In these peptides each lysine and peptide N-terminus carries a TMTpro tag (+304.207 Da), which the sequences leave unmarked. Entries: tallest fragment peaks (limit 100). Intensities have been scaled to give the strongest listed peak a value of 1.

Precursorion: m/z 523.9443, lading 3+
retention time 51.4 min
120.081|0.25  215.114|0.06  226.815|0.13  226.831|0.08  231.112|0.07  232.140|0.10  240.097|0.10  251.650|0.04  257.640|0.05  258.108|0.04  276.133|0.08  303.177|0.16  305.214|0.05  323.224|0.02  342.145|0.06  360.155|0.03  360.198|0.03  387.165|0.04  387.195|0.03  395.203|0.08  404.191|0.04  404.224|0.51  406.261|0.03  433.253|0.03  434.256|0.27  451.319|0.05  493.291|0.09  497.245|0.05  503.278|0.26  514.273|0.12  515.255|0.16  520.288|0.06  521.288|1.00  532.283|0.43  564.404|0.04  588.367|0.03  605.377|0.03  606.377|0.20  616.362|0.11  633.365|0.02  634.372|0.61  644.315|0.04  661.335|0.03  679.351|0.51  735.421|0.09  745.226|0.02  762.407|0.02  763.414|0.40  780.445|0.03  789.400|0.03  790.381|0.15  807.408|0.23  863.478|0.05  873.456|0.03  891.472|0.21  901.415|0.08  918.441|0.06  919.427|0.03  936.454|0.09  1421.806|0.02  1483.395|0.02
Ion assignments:
| m/z | ion |
|---|---|
| 521.288 | b2 |
| 634.372 | b3 |
| 404.224 | y4 |
| 679.351 | y6 |
| 532.283 | y5 |
| 763.414 | b4 |
| 434.256 | b1 |
| 503.278 | b2-H2O |
| 120.081 | F immonium |
| 807.408 | y7 |
| 891.472 | b5 |
| 606.377 | a3 |
| 515.255 | y5-NH3 |
| 303.177 | y3 |
| 790.381 | y7-NH3 |
| 514.273 | y5-H2O |
| 616.362 | b3-H2O |
| 240.097 | internal-EQ-H2O |
| 232.140 | y2 |
| 493.291 | a2 |
| 735.421 | a4 |
| 936.454 | y8 |
| 276.133 | internal-QF |
| 395.203 | y7-H2O²⁺ |
| 918.441 | y8-H2O |
| 215.114 | y2-NH3 |
| 305.214 | intact tag |
| 257.640 | y5-H2O²⁺ |
| 863.478 | a5 |
| 258.108 | internal-EQ |
| 404.191 | internal-QFQ |
| 919.427 | y8-NH3 |
| 661.335 | y6-H2O |
| 406.261 | a1 |
| 387.195 | y4-NH3 |
| 789.400 | y7-H2O |
| 873.456 | b5-H2O |
Best candidate: ESIEQFQTAGR
Confidence: almost certain, 99%
Mods: only the fixed ones
Molecular formula: C61[13C]7H109N17[15N]2O23
Mass error: -0.5 ppm
Intensity explained: 87%
Bond coverage: 9 of 10
From protein: Glutamyl-tRNA amidotransferase (Bd0240, Q6MR59)
Observed mass: 1568.811 Da

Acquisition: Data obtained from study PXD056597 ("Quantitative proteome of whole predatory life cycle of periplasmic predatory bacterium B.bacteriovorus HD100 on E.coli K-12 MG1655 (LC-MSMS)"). Organism(s): Bdellovibrio bacteriovorus HD100. The sample: strain: HD100 and K-12 MG1655; material: cell pellet; genotype: wild type; medium: Ca/HEPES buffer. Digestion: trypsin. Data were collected on Orbitrap Fusion Lumos.